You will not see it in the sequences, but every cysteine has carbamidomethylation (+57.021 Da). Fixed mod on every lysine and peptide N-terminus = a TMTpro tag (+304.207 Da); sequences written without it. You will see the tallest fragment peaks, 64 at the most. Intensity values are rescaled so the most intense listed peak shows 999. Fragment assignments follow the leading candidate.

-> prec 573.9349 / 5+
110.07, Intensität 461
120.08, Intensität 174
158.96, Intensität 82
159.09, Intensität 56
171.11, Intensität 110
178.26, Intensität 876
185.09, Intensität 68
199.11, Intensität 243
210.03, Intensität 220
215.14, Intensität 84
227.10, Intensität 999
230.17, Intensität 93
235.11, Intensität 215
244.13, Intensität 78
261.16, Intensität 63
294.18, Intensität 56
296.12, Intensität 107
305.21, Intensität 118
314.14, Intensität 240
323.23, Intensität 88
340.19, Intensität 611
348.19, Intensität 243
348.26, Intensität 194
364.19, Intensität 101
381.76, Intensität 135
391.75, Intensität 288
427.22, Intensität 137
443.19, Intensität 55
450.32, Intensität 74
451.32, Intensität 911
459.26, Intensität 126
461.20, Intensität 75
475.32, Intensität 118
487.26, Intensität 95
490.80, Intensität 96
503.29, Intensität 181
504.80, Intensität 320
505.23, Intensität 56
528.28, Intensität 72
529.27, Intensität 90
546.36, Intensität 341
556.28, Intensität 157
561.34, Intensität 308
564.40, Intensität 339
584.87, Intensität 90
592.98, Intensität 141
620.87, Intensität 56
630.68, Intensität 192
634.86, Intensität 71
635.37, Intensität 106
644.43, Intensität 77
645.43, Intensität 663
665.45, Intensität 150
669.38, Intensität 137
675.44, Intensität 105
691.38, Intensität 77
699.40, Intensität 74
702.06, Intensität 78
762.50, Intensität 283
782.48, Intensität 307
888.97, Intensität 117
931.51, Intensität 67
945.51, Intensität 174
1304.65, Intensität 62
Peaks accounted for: 110.07 H immonium; 120.08 F immonium; 171.11 AV internal; 199.11 TP internal; 215.14 LT internal; 227.10 PE internal; 235.11 FS internal; 261.16 LF internal; 305.21 whole tag; 340.19 PEL internal; 348.19 LFS internal; 381.76 y4++; 391.75 b5++; 451.32 y1; 475.32 b2; 487.26 PELF internal; 504.80 b7++; 546.36 b3; 561.34 b8++; 564.40 y2; 634.86 b9++; 635.37 b9++ isotope; 645.43 b4; 665.45 y3; 669.38 b10-H2O++; 699.40 y10++; 762.50 y4; 782.48 b5; 888.97 b14++; 945.51 b15++
Best hit: GIAVHPELFSIDNGLLTPTLK with a sodium ion in place of a proton (+21.982 Da); the site is not settled - fairly high
Protein match: Long-chain-fatty-acid--CoA ligase 1 (Acsl1, P41216)

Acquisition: Sample from Mus musculus. Enzyme used for proteolysis: trypsin. The instrument was Orbitrap Fusion Lumos, and the fragmentation method was HCD.